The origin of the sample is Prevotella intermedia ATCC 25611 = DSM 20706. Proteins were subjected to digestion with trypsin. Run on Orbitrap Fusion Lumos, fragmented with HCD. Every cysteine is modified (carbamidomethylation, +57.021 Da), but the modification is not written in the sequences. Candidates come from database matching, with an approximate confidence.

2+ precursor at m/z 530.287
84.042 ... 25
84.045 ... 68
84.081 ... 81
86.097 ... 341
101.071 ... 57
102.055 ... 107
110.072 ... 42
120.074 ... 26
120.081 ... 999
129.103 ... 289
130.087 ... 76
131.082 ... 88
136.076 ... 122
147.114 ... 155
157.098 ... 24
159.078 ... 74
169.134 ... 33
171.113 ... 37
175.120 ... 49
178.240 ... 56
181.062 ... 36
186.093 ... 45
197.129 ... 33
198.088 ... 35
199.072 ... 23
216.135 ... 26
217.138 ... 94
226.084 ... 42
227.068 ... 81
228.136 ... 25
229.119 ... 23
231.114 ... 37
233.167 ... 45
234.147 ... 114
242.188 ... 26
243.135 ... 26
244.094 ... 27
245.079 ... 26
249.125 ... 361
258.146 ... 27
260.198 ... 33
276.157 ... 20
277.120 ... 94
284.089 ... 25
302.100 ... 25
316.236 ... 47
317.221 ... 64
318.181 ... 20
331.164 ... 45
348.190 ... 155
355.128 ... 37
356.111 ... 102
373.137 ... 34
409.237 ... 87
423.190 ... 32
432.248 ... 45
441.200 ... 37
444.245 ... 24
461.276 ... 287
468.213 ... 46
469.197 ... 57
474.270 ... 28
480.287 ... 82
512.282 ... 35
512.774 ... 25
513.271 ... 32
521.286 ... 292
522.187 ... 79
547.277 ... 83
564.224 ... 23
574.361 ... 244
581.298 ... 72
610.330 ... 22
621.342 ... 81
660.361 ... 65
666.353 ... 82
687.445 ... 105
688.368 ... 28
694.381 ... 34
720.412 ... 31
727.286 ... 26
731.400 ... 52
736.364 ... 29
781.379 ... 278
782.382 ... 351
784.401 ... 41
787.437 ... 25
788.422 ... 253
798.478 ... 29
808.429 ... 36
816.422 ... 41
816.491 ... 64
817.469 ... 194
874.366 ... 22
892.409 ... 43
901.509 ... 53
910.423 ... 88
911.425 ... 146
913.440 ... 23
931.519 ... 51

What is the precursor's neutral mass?
Taking the proton mass 1.00728 off the m/z and then multiplying by 2 gives 1058.559 Da.

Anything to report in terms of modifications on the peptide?
The answer is no.

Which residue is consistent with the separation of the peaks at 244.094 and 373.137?
The difference is 129.043, which corresponds to glutamate (E), residue mass 129.043.

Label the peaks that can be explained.
ion	m/z
imm E-H2O	84.045
imm K-NH3	84.081
imm L/I	86.097
a1	101.071
imm E	102.055
y1-H2O	129.103
y1-NH3	130.087
y1	147.114
y2-H2O	216.135
b2-H2O	226.084
b2-NH3	227.068
y2	234.147
b2	244.094
y3-NH3	331.164
y3	348.190
b3-H2O	355.128
b3-NH3	356.111
b3	373.137
y4-NH3	444.245
y4	461.276
b4-H2O	468.213
b4-NH3	469.197
p-H2O++	521.286
y5	574.361
b5-H2O	581.298
y6	687.445
b6-H2O	694.381
y7-H2O	798.478
b7-H2O	808.429
y7	816.491
y8	931.519

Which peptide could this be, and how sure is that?
QDELLLNSK [99%]
Probable co-eluting peptide: FEDGEYGIK/2 at m/z 529.25, with y2 260.198, b2 277.120, y3 317.221, y4 480.287, y6 666.353, y7 781.379, y8 910.423